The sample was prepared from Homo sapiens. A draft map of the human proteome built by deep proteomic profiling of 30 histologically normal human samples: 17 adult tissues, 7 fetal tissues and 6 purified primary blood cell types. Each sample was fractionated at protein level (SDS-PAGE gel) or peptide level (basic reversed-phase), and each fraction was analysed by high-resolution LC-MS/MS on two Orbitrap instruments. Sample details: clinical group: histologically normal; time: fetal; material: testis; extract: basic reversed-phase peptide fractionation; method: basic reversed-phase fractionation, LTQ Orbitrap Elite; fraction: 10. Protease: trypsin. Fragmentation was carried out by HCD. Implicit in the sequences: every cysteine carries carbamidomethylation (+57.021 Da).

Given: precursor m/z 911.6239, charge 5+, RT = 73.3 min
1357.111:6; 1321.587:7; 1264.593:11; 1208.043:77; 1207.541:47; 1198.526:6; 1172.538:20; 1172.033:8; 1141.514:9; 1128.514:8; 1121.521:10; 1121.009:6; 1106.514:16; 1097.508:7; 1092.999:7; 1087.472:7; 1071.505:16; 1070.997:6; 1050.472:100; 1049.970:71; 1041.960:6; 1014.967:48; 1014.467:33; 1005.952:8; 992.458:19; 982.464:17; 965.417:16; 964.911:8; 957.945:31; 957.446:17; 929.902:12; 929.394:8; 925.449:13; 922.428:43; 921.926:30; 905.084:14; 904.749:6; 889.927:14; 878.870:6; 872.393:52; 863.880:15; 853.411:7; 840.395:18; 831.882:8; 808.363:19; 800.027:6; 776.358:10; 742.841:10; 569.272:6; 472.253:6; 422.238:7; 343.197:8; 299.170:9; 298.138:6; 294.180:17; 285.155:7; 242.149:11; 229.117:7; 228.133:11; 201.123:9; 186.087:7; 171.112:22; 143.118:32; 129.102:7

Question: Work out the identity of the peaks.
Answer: [(129.102, "y1-18"), (143.118, "a2"), (171.112, "b2"), (186.087, "internal NA"), (201.123, "internal LS"), (228.133, "internal LN"), (229.117, "internal LD"), (242.149, "b3"), (285.155, "internal NAV"), (294.180, "y2"), (299.170, "internal LNA"), (343.197, "b4"), (422.238, "y3"), (472.253, "b5-18"), (569.272, "y4"), (742.841, "y11^2"), (808.363, "y12^2"), (840.395, "y13-64^2"), (853.411, "b15^2"), (863.880, "y13-17^2"), (872.393, "y13^2"), (889.927, "y14-64^2"), (904.749, "b24^3"), (905.084, "b24^3 M+1"), (921.926, "y14^2"), (922.428, "y14^2 M+1"), (925.449, "y15-64^2"), (957.446, "y15^2"), (957.945, "y15^2 M+1"), (982.464, "y16-64^2"), (992.458, "b17^2"), (1005.952, "y16-17^2"), (1014.467, "y16^2"), (1014.967, "y16^2 M+1"), (1049.970, "b18^2"), (1050.472, "b18^2 M+1"), (1097.508, "b19-18^2"), (1106.514, "b19^2"), (1121.521, "b10"), (1128.514, "y18^2"), (1141.514, "b20-17^2"), (1172.033, "y19^2"), (1172.538, "y19^2 M+1"), (1198.526, "b21-18^2"), (1207.541, "b21^2"), (1208.043, "b21^2 M+1")]

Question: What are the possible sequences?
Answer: GLATFCLDKDALRDEYDDLSDLNAVQMESVREWEM(ox)QFK
Confidence: 0.95

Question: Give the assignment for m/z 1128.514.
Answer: m/z 1128.514 is identified as y18^2, representing the last 18 residues (DLNAVQMESVREWEMQFK), charge 2+.

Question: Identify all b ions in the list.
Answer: b2, b3, b4, b10, b15, b17, b18, b19, b21 and b24.

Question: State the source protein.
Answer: Membrane-associated progesterone receptor component 2 (PGRMC2, O15173), residues 154 to 191.

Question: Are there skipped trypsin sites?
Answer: 3, namely after K9, R13 and R31.